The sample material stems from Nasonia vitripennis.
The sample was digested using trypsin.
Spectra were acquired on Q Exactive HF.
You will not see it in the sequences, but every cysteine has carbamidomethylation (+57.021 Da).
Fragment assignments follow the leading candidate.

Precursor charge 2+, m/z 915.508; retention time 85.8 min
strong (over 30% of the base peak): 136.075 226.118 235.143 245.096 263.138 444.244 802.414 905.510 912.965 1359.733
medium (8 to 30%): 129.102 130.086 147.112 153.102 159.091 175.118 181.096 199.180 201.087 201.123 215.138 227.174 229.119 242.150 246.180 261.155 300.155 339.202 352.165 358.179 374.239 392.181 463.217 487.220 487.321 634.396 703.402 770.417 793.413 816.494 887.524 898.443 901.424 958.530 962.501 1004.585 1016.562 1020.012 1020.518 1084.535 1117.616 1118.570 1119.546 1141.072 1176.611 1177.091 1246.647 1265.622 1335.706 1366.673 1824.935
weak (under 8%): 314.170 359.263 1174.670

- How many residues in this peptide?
  A total of 16 residues.

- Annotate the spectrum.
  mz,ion
147.11,y1 +K
261.16,y2 +N
374.24,y3 +L
487.32,y4 +L
703.40,y6 +TD
816.49,y7 +L
887.52,y8 +A
1016.56,y9 +E
1117.62,y10 +T
1246.65,y11 +E
1359.73,y12 +I
802.41,y14²⁺ +PM(ox)
227.17,b2 +LL
129.10,y1-H2O
130.09,y1-NH3
770.42,y14-CH4SO²⁺
793.41,y14-H2O²⁺
199.18,a2
314.17,internal EAL
358.18,internal LPM(ox)
487.22,internal PM(ox)IE

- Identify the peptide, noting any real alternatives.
  1. LLPM(ox)IETEALTDLLNK (highly likely, 90%)

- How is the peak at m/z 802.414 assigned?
  Ion y14²⁺ is the peak at m/z 802.414: the last 14 residues (PMIETEALTDLLNK), charge 2+.